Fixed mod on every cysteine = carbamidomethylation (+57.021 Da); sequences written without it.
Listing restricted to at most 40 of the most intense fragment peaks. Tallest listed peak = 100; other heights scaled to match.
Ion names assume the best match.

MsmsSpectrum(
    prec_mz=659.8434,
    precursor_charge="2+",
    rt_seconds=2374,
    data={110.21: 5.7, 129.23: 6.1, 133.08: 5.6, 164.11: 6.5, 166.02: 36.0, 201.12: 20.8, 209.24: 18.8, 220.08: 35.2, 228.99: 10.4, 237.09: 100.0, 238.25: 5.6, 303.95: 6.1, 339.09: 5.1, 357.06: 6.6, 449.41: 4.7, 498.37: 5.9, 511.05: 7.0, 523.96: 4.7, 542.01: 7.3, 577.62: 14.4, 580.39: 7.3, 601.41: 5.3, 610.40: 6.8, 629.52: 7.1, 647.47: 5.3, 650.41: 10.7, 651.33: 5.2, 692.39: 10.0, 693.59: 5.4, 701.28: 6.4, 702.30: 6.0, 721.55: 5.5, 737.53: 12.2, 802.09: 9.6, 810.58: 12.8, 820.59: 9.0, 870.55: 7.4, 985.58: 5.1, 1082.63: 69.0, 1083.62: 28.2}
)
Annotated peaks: 870.55 = y8; 985.58 = y9 +D; 1082.63 = y10 +P; 542.01 = y10 2+; 610.40 = y11 2+ +H; 237.09 = b2 +VH; 449.41 = b4 +PD; 129.23 = y1-H2O; 601.41 = y11-H2O 2+; 209.24 = a2; 110.21 = immonium H; 1083.62 = y10 iso1
Potential peptides:
1) VHPDGFYVASVK 90%
Chemical formula: C62H91N15O17
Error: +0.4 ppm
Share of listed intensity explained: 48%
Backbone bonds with an ion: 4 of 11
Residues whose order the peaks leave open: G5-K12

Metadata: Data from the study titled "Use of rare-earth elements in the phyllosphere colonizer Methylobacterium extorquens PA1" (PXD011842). Species: Methylorubrum extorquens PA1. Sample conditions: strain: PA1; material: bacterial cells; setting: in planta (Arabidopsis thaliana phyllosphere). Digestion: trypsin. The instrument was Orbitrap Fusion, and the fragmentation method was HCD. Low-resolution MS/MS; allow 0.5 m/z on fragment masses.